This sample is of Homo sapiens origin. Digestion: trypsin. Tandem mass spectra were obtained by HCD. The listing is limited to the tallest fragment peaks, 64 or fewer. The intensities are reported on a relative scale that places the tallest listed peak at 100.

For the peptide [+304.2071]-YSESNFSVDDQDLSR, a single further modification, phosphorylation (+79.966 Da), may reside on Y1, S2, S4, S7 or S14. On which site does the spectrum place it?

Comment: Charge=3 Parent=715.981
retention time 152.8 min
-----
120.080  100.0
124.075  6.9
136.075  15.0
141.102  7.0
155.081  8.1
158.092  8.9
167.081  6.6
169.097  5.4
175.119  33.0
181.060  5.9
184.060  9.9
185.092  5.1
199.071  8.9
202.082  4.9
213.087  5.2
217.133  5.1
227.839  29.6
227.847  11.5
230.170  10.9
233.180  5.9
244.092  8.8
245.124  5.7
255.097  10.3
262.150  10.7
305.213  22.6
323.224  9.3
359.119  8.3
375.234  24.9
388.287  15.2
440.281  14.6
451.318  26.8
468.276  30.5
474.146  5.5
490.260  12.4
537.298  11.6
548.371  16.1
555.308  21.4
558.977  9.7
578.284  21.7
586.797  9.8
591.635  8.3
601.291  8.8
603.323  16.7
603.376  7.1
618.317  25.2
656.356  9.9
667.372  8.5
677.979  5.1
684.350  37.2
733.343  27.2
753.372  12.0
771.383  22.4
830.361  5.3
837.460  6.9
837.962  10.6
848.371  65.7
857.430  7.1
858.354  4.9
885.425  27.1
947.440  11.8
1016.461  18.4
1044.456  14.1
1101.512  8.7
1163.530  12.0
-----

The site is S7, that is, [+304.2071]-YSESNFS[+79.9663]VDDQDLSR. The modification must be on S7, not on S4, to fit b4 at 771.383 and b5 at 885.425. It is S7, and not S2, that fits b3 at 684.350, b4 at 771.383 and b5 at 885.425. Checked against b1 at 468.276, b3 at 684.350 and b5 at 885.425: S7 fits, no fit for Y1.

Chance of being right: 99%
Identified fragments: 120.080 is Imm-F; 136.075 is Imm-Y; 158.092 is y1-NH3; 175.119 is y1; 202.082 is internal SN; 244.092 is internal DQ; 245.124 is y2-NH3; 262.150 is y2; 305.213 is whole tag; 359.119 is internal DDQ; 375.234 is y3; 440.281 is a1; 468.276 is b1; 474.146 is internal DDQD; 490.260 is y4; 537.298 is b2-H2O; 555.308 is b2; 601.291 is y5-NH3; 618.317 is y5; 656.356 is a3; 684.350 is b3; 733.343 is y6; 753.372 is b4-H2O; 771.383 is b4; 830.361 is y7-H2O; 848.371 is y7; 857.430 is a5; 885.425 is b5; 947.440 is y8; 1016.461 is y9-H3PO4; 1101.512 is b7-H3PO4; 1163.530 is y10-H3PO4